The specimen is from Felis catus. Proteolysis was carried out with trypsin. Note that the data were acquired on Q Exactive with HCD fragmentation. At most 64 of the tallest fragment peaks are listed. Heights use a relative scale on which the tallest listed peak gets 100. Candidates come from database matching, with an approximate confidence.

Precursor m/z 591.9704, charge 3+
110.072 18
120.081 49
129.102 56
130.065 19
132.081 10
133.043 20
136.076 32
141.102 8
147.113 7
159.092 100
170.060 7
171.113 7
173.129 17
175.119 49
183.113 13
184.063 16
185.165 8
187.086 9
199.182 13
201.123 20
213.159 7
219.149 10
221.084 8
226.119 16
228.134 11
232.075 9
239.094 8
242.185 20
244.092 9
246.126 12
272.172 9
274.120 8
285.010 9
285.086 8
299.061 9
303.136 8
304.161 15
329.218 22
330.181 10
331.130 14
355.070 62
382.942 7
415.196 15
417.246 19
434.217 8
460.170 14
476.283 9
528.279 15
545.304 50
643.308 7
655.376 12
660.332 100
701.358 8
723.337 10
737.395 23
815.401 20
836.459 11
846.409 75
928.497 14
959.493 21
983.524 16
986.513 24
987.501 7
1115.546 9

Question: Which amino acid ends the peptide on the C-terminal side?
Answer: Arginine, i.e. R.

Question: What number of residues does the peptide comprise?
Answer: 14 residues in total.

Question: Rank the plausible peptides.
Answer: LNKVEAC[Carbamidomethyl]LWDQLER
Certainty: 99%

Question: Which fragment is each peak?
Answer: 133.043 imm C(cam) | 159.092 imm W | 175.119 y1+ | 219.149 b4-H2O++ | 228.134 b2+ | 232.075 internal-AC[Carbamidomethyl] | 244.092 internal-DQ | 246.126 internal-C[Carbamidomethyl]L-CO | 274.120 internal-C[Carbamidomethyl]L | 304.161 y2+ | 415.196 y6-NH3++ | 417.246 y3+ | 528.279 y4-NH3+ | 545.304 y4+ | 643.308 y5-NH3+ | 655.376 b6+ | 660.332 y5+ | 815.401 b7+ | 846.409 y6+ | 928.497 b8+ | 959.493 y7+

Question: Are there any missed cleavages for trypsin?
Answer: 1 left uncut: after K3.

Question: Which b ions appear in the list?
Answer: b2, b6, b7 and b8.

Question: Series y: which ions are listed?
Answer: y1, y2, y3, y4, y5, y6 and y7.